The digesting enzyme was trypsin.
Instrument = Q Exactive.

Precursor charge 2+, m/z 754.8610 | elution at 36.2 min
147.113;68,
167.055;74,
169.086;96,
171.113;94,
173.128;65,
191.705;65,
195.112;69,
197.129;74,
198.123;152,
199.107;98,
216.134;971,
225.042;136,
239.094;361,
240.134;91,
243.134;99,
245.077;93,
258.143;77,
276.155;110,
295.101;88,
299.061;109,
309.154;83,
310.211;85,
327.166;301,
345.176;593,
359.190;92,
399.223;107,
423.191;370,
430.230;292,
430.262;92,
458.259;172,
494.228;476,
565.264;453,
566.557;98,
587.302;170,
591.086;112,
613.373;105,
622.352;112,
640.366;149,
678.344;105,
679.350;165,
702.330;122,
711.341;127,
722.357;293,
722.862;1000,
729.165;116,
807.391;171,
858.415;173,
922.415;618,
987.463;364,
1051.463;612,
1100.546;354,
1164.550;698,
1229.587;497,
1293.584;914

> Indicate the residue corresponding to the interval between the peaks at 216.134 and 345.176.
A difference of 129.042 is observed; it matches glutamine (Q) with deamidation, residue mass 129.043.

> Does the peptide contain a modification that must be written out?
Yes (deamidation on Q3, oxidation on M11 and deamidation on Q12).

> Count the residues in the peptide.
It has 13 residues.

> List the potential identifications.
SKQ(deam)LEDELAAM(ox)Q(deam)K (secure, 99%)

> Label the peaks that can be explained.
ion	m/z
y1	147.11
y2	276.16
y3	423.19
y4	494.23
y5	565.26
y6	678.34
y7	807.39
y8	922.42
y9	1051.46
y10	1164.55
y11	1293.58
y12^2	711.34
b2	216.13
b3	345.18
b4	458.26
b5	587.30
b6	702.33
y2-H2O	258.14
y3-CH4SO	359.19
y4-CH4SO	430.23
y8-CH4SO	858.42
y9-CH4SO	987.46
y10-CH4SO	1100.55
y11-CH4SO	1229.59
b2-H2O	198.12
b2-NH3	199.11
b3-H2O	327.17
a4	430.26
prec-CH4SO^2	722.86
Q(deam)L internal	243.13
ED internal	245.08

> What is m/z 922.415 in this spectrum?
The peak at m/z 922.415 belongs to y8, i.e. the last 8 residues (DELAAMQK), charge 1+.

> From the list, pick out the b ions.
b2, b3, b4, b5 and b6.

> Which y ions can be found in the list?
y1, y2, y3, y4, y5, y6, y7, y8, y9, y10, y11 and y12.